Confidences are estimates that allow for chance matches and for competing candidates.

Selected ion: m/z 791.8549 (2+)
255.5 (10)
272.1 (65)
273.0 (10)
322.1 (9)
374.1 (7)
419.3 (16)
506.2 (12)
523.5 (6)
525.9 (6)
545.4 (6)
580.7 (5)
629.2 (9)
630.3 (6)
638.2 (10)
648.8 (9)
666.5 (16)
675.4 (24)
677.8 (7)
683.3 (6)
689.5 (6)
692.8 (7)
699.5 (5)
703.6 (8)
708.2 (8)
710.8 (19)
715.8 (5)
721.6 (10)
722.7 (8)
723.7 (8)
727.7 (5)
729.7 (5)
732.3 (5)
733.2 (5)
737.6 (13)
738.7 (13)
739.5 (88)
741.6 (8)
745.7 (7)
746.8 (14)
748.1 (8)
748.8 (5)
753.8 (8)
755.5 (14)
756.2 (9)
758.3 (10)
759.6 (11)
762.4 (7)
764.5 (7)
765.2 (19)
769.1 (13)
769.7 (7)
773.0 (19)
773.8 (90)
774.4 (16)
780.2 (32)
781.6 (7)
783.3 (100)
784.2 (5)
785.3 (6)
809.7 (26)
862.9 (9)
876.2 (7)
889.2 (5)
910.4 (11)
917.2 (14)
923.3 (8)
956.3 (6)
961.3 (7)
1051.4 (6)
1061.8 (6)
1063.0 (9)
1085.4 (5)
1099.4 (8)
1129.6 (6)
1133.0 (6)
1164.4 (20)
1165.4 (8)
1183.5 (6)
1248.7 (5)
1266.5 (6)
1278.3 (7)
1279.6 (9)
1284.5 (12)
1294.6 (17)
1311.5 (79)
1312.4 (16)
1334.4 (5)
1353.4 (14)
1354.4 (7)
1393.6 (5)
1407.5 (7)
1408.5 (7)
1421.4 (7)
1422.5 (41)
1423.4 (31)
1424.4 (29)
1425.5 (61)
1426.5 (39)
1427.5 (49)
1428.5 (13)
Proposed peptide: [TMTpro]-NSC[Carbamidomethyl]NQC[Carbamidomethyl]NEPR (99%)
Modified residues: a TMTpro tag on the N-terminus, carbamidomethylation on C3 and carbamidomethylation on C6
Chemical formula: C54[13C]7H100N20[15N]2O23S2
Cleavages seen: 7 of 9
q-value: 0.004
Source protein: TATA-binding protein-associated factor 2N (TAF15, Q92804)
Organism: Homo sapiens
Measured neutral mass: 1581.695 Da
Stretches of unproven order: C6-E8
Ion assignments: 272.1 y2, 419.3 b1, 506.2 b2, 638.2 a3, 666.5 b3, 675.4 y5, 762.4 b4-H2O, 780.2 b4, 785.3 y6-H2O, 917.2 y7, 1051.4 b6-NH3, 1164.4 y9, 1165.4 y9 M+1, 1294.6 b8-NH3, 1311.5 b8, 1312.4 b8 M+1, 1408.5 b9

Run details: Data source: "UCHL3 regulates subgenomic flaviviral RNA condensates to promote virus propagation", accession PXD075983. This sample is of Homo sapiens origin. Conditions of this sample: strain: HEK293; material: streptavidin pulldown of cell lysate; extract: biotinylated proteins (BASU proximity labelling, streptavidin enrichment); mixed conditions: ZIKV sfRNA-BoxB or control RNA motif, Zika virus or mock infection. Peptides were generated by digestion with trypsin. Spectra from Q Exactive HF, fragmentation method CID. The fragment scans are low resolution (about ±0.5 m/z).